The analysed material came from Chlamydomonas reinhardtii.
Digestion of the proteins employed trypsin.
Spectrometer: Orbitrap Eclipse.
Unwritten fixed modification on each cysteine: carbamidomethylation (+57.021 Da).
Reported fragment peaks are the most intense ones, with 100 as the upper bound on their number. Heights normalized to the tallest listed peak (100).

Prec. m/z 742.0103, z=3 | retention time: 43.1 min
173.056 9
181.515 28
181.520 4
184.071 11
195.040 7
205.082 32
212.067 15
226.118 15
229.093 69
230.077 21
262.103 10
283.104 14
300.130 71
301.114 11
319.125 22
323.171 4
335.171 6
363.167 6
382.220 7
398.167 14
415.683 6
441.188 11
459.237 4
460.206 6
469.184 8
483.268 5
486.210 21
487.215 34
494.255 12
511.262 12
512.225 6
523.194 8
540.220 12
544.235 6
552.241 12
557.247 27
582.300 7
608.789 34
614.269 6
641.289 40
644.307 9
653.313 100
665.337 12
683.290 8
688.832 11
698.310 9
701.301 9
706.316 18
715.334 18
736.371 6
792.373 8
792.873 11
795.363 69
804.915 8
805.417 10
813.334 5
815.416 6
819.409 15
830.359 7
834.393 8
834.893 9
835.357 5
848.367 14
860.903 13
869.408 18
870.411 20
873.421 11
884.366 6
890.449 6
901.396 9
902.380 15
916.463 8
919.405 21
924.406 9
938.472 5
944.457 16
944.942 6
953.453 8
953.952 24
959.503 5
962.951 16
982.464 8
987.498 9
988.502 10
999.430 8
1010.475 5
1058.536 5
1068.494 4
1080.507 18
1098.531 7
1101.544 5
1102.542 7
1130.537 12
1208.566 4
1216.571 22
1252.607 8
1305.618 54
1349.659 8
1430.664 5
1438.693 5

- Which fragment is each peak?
  205.08 y2
262.10 y3
319.13 y4
487.22 y6
544.24 y7
641.29 y8
698.31 y9
795.36 y10
924.41 y11
1080.51 y12
1208.57 y13
1305.62 y14
653.31 y14(2+)
688.83 y15(2+)
834.39 y18(2+)
962.95 y20(2+)
229.09 b2
300.13 b3
486.21 b4
557.25 b5
614.27 b6
701.30 b7
848.37 b8
919.41 b9
715.33 b13(2+)
792.37 b15(2+)
869.41 b17(2+)
953.45 b19(2+)
1010.48 b21(2+)
301.11 y4-H2O
644.31 y14-H2O(2+)
953.95 y20-H2O(2+)
212.07 b2-NH3
283.10 b3-NH3
469.18 b4-NH3
540.22 b5-NH3
683.29 b7-H2O
830.36 b8-H2O
901.40 b9-H2O
902.38 b9-NH3
999.43 b10-NH3
860.90 b17-NH3(2+)
944.46 b19-H2O(2+)
944.94 b19-NH3(2+)
173.06 internal GD
226.12 internal PQ
230.08 internal GGD
323.17 internal PGPA
363.17 internal AGSF
382.22 internal PQR
398.17 internal PAGGD
511.26 internal PQRE
665.34 internal PQREPG
792.87 b15(2+) iso1
834.89 y18(2+) iso1

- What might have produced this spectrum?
  - NNAWAGSFAPQREPGPGPAGGDA - 99%

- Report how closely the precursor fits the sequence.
  theoretical_mz=742.0104; error=-0.1 ppm.

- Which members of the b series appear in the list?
  b2, b3, b4, b5, b6, b7, b8, b9, b13, b15, b17, b19 and b21.